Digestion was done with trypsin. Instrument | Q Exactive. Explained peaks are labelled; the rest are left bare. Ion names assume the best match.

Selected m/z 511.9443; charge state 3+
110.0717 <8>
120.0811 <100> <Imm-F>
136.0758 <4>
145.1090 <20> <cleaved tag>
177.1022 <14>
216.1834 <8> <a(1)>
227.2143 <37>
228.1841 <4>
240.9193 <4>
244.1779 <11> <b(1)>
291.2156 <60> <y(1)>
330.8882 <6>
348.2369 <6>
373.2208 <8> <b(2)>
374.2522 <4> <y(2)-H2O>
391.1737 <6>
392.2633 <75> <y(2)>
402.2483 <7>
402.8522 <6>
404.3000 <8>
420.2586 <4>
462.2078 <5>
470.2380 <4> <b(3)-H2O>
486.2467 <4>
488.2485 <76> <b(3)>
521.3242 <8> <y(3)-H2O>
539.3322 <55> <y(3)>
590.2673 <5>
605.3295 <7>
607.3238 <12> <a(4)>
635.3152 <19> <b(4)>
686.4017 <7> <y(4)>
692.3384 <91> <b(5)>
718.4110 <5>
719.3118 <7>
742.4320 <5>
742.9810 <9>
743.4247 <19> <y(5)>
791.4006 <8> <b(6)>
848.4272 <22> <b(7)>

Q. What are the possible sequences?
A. (itraq4)-VEDFGVGFFTK(itraq4) - 99%